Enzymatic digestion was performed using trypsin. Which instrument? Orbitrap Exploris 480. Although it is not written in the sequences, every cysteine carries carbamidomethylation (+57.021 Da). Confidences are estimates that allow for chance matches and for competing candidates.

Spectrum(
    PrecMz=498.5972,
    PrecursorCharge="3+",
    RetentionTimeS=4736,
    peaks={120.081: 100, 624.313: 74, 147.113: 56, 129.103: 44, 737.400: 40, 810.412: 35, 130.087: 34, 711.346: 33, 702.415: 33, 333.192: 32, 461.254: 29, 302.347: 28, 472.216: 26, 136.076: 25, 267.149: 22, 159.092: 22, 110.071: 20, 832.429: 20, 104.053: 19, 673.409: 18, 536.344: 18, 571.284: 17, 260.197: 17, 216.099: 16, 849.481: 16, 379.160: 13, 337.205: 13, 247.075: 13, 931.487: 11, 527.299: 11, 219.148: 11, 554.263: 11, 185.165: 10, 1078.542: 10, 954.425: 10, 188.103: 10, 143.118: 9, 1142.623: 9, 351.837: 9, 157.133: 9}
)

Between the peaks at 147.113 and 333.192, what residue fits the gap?
The match is tryptophan (W): gap 186.079, residue mass 186.079.

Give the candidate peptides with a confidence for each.
NTGAQVIVSGAYWK (confidence 99%)

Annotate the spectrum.
147.113 [y(1)]; 333.192 [y(2)]; 624.313 [y(5)]; 711.346 [y(6)]; 810.412 [y(7)]; 216.099 [b(2)]; 472.216 [b(5)]; 571.284 [b(6)]; 129.103 [y(1)-18]; 130.087 [y(1)-17]; 554.263 [b(6)-17]; 188.103 [a(2)]; 379.160 [int SGAY]; 136.076 [imm. Y]; 159.092 [imm. W]

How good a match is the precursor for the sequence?
The expected m/z is 498.5964, making the error +1.6 ppm.